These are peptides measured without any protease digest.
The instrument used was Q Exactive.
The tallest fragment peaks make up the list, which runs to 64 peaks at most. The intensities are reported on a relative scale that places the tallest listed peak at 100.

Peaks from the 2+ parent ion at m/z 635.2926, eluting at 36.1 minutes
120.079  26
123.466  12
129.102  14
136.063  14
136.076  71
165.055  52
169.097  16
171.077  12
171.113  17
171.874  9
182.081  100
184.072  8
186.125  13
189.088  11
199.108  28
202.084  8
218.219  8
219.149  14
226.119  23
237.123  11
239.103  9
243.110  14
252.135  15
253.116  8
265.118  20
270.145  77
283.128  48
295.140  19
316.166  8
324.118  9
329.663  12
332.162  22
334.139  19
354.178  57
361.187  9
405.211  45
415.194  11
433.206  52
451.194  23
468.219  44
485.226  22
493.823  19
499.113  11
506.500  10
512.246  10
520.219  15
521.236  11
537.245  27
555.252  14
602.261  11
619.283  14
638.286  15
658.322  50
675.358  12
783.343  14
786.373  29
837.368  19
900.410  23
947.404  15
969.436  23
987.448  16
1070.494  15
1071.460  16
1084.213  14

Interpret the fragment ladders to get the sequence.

Precursor m/z = 635.2926, charge = 2+, neutral mass = 1268.571 Da.

y ions read from the C-terminal end; the starting point is water plus a proton (19.018):
y1 182.081: +163.063 = Y
y2 283.128: +101.047 = T
y? 837.368: +554.240 = a gap of unknown composition
y? 1071.460: +234.092 = a gap that could be A + Y, or F + S, or H + P
Between the last y ion and the whole peptide (MH+): 198.12 = a gap that could be P + T, or V + V

Series: b; read from: N-terminus; start: a proton (1.007):
b2 199.108: +198.101 = a gap that could be P + T
b3 270.145: +71.037 = A
b4 433.206: +163.061 = Y
b6 658.322: +225.116 = a gap that could be P + Q
b7 786.373: +128.051 = Q
b8 900.410: +114.037 = N
b9 987.448: +87.038 = S
From the final b ion to the whole peptide (MH+ minus water): 264.12 = a gap that could be T + Y

What the steps support is [gap 198.101]AY[gap 225.116]QNSTY; they leave the rest open.

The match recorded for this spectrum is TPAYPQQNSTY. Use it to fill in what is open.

198.101: TP, 198.100 by calculation
225.116: PQ, 225.111 by calculation
Whole peptide: calculated 1268.567 Da, measured 1268.571.

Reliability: 99%
Peak identities: y1 = 182.081, y2 = 283.128, y7 = 837.368, y9 = 1071.460, b2 = 199.108, b3 = 270.145, b4 = 433.206, b6 = 658.322, b7 = 786.373, b8 = 900.410, b9 = 987.448, y2-H2O = 265.118, b3-H2O = 252.135, b4-H2O = 415.194, b5-H2O = 512.246, b9-H2O = 969.436, b10-H2O = 1070.494, a2 = 171.113, a4 = 405.211, internal PA = 169.097, internal ST-H2O = 171.077, internal ST = 189.088, internal PQ = 226.119, internal QN = 243.110, internal PAY = 332.162, internal PQQ = 354.178, internal PQQN = 468.219, internal PQQNS = 555.252, Imm-Y = 136.076